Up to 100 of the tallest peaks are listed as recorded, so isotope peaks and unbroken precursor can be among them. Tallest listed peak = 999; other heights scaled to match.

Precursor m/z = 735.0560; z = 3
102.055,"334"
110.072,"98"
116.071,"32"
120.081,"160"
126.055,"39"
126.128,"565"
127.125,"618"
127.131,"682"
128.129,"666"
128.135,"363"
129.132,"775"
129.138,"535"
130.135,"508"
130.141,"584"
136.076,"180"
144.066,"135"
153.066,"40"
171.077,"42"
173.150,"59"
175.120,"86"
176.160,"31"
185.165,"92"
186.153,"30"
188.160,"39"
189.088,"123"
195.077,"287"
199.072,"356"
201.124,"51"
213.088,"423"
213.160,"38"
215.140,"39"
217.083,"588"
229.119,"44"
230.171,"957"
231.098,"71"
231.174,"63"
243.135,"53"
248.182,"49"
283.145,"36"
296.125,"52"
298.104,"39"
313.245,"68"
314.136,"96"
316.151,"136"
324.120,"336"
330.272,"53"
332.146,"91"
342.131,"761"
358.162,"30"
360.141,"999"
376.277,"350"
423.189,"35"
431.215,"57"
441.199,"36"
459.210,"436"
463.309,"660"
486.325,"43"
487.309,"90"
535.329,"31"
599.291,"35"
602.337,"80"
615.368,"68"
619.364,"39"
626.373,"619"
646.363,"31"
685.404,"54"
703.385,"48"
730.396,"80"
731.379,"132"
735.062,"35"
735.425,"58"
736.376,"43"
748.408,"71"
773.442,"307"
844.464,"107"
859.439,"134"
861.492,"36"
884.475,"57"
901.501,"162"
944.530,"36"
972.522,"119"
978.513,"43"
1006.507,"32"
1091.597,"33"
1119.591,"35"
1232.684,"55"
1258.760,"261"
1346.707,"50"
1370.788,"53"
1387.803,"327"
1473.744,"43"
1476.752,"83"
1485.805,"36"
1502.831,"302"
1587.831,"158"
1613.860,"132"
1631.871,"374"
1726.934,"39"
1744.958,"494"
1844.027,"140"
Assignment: [Acetyl]-TSEVIEDEK[TMT6plex]QFYSK[TMT6plex] [secure]
Modified residues: acetylation on the N-terminus, a TMT 6/10/11-plex tag on K9 and a TMT 6/10/11-plex tag on K14 | Chemical formula: C93[13C]8H157N19[15N]2O33 | Monoisotopic mass: 2202.1462 Da | Explained intensity: 85% | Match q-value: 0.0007 | Order not fixed by the main ion series: none
Annotation:
* 360.141 = b_3+
* 230.171 = cleaved tag
* 129.132 = tag reporter
* 342.131 = b_3-H2O+
* 127.131 = tag reporter
* 128.129 = tag reporter
* 463.309 = y_2+
* 626.373 = y_3+
* 127.125 = tag reporter
* 217.083 = internal SE
* 130.141 = tag reporter
* 126.128 = tag reporter
* 129.138 = tag reporter
* 130.135 = tag reporter
* 1744.958 = y_10+
* 459.210 = b_4+
* 213.088 = b_2-H2O+
* 1631.871 = y_9+
* 128.135 = tag reporter
* 199.072 = internal SE-H2O
* 376.277 = y_1+
* 102.055 = immonium E
* 1387.803 = y_7+
* 773.442 = y_4+
* 1502.831 = y_8+
* 1258.760 = y_6+
* 136.076 = immonium Y
* 901.501 = y_5+
* 120.081 = immonium F
* 1844.027 = y_11+
* 316.151 = internal SEV
* 144.066 = b_1+
* 731.379 = internal EDEK[TMT6plex]
* 1613.860 = y_9-H2O+
* 189.088 = internal SE-CO
* 185.165 = internal VI-CO
* 332.146 = a_3+
* 487.309 = internal EK[TMT6plex]
* 602.337 = internal DEK[TMT6plex]
* 730.396 = internal DEK[TMT6plex]Q
* 231.098 = b_2+
* 615.368 = internal EK[TMT6plex]Q
* 231.174 = cleaved tag 13C
* 431.215 = a_4+
* 884.475 = y_5-NH3+
* 685.404 = y_7-H2O++
* 243.135 = internal IE
* 1370.788 = y_7-NH3+
* 201.124 = internal EV-CO
* 229.119 = internal EV
* 486.325 = internal K[TMT6plex]Q
* 215.140 = internal IE-CO
* 1726.934 = y_10-H2O+
* 213.160 = internal VI
* 441.199 = b_4-H2O+
* 1485.805 = y_8-NH3+
* 735.062 = p+++
* 116.071 = a_1+
* 358.162 = internal IED

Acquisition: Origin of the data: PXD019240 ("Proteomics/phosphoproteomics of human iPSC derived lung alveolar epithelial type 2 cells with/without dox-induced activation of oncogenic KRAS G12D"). Species: Homo sapiens. Sample conditions: strain: iPSC line with NKX2-1 GFP and SFTPC tdTomato reporters; material: iPSC-derived alveolar epithelial type 2 cells; genotype: doxycycline-inducible KRAS G12D in AAVS1; extract: whole proteome; tmt mix: doxycycline vs vehicle. Digestion of the proteins employed trypsin. Data were collected on Q Exactive HF-X. Fragment peaks have been charge-reduced to 1+ wherever their charge could be determined.